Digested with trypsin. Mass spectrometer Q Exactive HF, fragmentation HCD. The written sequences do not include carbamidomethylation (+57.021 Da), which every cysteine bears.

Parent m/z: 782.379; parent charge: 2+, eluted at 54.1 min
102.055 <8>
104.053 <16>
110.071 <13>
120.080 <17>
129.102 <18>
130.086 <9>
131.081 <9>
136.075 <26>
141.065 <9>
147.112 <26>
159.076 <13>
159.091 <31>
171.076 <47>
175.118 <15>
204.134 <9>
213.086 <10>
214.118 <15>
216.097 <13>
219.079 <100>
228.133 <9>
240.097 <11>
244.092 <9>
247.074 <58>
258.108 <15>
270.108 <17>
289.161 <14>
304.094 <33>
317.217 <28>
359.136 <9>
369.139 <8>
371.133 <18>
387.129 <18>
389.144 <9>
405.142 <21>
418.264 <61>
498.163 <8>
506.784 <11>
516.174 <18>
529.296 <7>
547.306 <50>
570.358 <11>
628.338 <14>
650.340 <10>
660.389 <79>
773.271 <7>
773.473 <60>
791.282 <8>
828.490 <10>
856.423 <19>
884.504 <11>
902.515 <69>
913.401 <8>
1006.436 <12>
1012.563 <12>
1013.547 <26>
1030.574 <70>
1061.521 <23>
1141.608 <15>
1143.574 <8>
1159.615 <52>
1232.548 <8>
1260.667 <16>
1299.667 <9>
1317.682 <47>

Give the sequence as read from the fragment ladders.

Neutral precursor mass: 1562.743 Da, from m/z 782.379 at charge 2+.

The y series is read from the C-terminus and starts from water plus a proton (19.018):
y1 147.112: +128.094 = K
y3 317.217: +170.105 = a gap consistent with A + V, or G + L/I
y4 418.264: +101.047 = T
y5 547.306: +129.042 = E
y6 660.389: +113.083 = L/I
y7 773.473: +113.084 = L/I
y8 902.515: +129.042 = E
y9 1030.574: +128.059 = Q
y10 1159.615: +129.041 = E
y11 1260.667: +101.052 = T
y12 1317.682: +57.015 = G
Last y -> MH+ (whole peptide): 246.07 = a gap consistent with D + M

From the N-terminus, the b series, with one proton (1.007) as its origin:
b2 247.074: +246.067 = a gap consistent with D + M
b3 304.094: +57.020 = G
b4 405.142: +101.048 = T
b? 791.282: +386.140 = an open gap

Together the steps give [246.067 Da]GTEQELLET[170.105 Da]K, with each open stretch written as its mass. Leu and Ile weigh the same, so both are written L.

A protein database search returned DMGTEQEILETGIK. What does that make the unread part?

246.067 Da is DM, whose residues add up to 246.067.
170.105 Da is GI, whose residues add up to 170.106.
Its calculated mass is 1562.750 Da, and the precursor gives 1562.743.

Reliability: high
Identified fragments: 219.079 a2, 660.389 y6, 1030.574 y9, 902.515 y8, 418.264 y4, 773.473 y7, 247.074 b2, 1159.615 y10, 547.306 y5, 1317.682 y12, 304.094 b3, 317.217 y3, 147.112 y1, 1013.547 y9-NH3, 405.142 b4, 129.102 y1-H2O, 387.129 b4-H2O, 516.174 b5-H2O, 1260.667 y11, 104.053 immonium M, 1141.608 y10-H2O, 258.108 internal-EQ, 159.076 internal-GT, 1012.563 y9-H2O, 240.097 internal-EQ-H2O, 884.504 y8-H2O, 506.784 y9-H2O²⁺, 650.340 y12-H2O²⁺, 130.086 y1-NH3, 141.065 internal-GT-H2O, 131.081 internal-GT-CO, 1299.667 y12-H2O, 102.055 immonium E, 791.282 b7, 529.296 y5-H2O, 773.271 b7-H2O